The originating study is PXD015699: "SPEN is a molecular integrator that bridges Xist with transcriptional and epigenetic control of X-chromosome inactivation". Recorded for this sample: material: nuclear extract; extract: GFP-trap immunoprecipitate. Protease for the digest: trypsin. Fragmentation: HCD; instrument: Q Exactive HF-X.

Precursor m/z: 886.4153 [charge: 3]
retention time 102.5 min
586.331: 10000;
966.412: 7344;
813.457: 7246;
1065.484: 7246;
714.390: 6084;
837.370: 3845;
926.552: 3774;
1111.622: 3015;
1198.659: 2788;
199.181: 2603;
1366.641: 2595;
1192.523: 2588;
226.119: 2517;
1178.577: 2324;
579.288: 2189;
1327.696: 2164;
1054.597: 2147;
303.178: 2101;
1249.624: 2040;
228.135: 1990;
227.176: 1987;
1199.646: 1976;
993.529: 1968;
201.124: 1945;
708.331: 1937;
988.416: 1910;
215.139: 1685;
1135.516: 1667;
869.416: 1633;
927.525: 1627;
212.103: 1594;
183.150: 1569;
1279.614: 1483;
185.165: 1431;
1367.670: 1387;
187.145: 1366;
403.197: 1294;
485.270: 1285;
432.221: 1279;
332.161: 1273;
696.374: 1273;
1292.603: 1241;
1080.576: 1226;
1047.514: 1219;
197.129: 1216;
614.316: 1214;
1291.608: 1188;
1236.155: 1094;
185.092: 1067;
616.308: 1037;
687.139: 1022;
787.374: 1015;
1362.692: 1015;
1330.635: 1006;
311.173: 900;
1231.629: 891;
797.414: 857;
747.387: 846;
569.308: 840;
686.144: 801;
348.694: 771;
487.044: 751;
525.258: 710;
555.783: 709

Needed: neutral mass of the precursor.
Result 2656.224 Da; calc: (m/z − 1.00728) × 3.

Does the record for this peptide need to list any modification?
No modification to report.

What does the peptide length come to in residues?
Number of residues: 22.

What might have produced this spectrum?
* LLEEMDQEFGVSTLVEEEFEQR (confident, 99%)

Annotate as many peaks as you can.
- y2 +QR, 303.18
- y3 +E, 432.22
- y4 +F, 579.29
- y5 +E, 708.33
- y6 +E, 837.37
- y7 +E, 966.41
- y8 +V, 1065.48
- y9 +L, 1178.58
- y10 +T, 1279.61
- y11 +S, 1366.64
- b2 +LL, 227.18
- b5 +EEM, 616.31
- b8 +DQE, 988.42
- b9 +F, 1135.52
- b10 +G, 1192.52
- b11 +V, 1291.61
- a2, 199.18
- b11 M+1, 1292.60

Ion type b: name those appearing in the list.
b2, b5, b8, b9, b10 and b11.

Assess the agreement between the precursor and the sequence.
The m/z calculates to 886.4144, so the error is +1.0 ppm.